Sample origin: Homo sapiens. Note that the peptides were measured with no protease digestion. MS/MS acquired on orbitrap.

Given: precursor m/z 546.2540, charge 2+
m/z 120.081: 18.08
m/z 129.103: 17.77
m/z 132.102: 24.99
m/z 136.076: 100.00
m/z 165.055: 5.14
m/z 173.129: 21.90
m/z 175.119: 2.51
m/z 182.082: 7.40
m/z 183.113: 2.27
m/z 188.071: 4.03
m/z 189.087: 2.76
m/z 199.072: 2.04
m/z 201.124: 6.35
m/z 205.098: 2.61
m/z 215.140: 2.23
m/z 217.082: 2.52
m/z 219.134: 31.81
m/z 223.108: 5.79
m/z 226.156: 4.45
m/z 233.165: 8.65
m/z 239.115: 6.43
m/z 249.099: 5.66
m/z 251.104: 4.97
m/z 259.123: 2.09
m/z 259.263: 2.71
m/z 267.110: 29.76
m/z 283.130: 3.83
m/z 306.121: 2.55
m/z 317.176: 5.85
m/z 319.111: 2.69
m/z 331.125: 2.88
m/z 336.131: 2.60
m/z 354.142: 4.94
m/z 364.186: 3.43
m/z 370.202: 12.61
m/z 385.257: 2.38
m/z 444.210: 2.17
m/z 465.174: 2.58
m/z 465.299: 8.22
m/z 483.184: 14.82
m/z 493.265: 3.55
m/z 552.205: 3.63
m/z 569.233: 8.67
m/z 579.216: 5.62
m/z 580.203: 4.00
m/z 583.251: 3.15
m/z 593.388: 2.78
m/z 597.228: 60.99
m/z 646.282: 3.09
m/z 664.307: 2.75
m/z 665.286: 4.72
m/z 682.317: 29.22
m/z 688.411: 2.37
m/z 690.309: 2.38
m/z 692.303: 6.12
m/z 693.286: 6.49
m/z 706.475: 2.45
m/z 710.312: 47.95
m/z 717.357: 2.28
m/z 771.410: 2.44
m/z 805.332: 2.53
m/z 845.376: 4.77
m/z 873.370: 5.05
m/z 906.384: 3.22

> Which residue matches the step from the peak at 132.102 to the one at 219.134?
The separation is 87.032, consistent with serine (S) at residue mass 87.032.

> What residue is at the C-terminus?
Leucine or isoleucine, L/I.

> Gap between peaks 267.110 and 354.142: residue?
With a residue mass of 87.032, serine (S) matches the gap of 87.032.

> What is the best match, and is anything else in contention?
HESENLYSI (prob. 99%)

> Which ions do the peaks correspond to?
132.102 -> y1 | 136.076 -> immonium Y | 189.087 -> internal-ES-CO | 199.072 -> internal-ES-H2O | 201.124 -> y2-H2O | 217.082 -> internal-ES | 219.134 -> y2 | 223.108 -> internal-YS-CO | 239.115 -> a2 | 249.099 -> b2-H2O | 251.104 -> internal-YS | 267.110 -> b2 | 331.125 -> internal-SEN | 336.131 -> b3-H2O | 354.142 -> b3 | 364.186 -> y3-H2O | 444.210 -> internal-SENL | 465.174 -> b4-H2O | 483.184 -> b4 | 569.233 -> a5 | 579.216 -> b5-H2O | 580.203 -> b5-NH3 | 597.228 -> b5 | 682.317 -> a6 | 692.303 -> b6-H2O | 693.286 -> b6-NH3 | 710.312 -> b6 | 845.376 -> a7 | 873.370 -> b7

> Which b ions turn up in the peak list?
b2, b3, b4, b5, b6 and b7.

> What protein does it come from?
Collagen alpha-2(VI) chain (COL6A2, P12110), residues 767 to 775.

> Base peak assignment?
Assignment for m/z 136.076: immonium Y, i.e. the immonium ion of tyrosine.

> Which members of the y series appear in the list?
y1 and y2.